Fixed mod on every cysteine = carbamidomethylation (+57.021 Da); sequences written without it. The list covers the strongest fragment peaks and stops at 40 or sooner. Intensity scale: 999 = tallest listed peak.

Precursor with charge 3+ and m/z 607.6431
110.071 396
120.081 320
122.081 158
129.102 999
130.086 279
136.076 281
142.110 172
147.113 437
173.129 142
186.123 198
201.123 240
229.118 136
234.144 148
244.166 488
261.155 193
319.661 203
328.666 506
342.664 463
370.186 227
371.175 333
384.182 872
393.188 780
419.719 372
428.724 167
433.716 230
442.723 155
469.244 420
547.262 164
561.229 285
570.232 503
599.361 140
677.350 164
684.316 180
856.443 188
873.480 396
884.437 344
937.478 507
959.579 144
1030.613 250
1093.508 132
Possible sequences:
* ERNFHTVPYM[+15.9949]VGINK (90%)
Molecular formula: C81H125N23O23S | Calculated mass: 1819.9039 Da | Mass error: +1.9 ppm | Cleavages seen: 6 of 14 | Order taken from the database: E1-F4, P8-I13
Labelled peaks:
129.102 → y1-H2O
384.182 → b6-H2O²⁺
393.188 → b6²⁺
937.478 → y8
342.664 → b5²⁺
147.113 → y1
469.244 → y8²⁺
873.480 → y8-CH4SO
110.071 → imm. H
884.437 → b7
120.081 → imm. F
136.076 → imm. Y
130.086 → y1-NH3
201.123 → internal TV
433.716 → b7-H2O²⁺
261.155 → y2
856.443 → a7
684.316 → b5
547.262 → b4
442.723 → b7²⁺
173.129 → internal TV-CO

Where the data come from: Source organism: Homo sapiens. Recorded for this sample: method: Q Exactive, LC-MS/MS. Peptides were fragmented with HCD.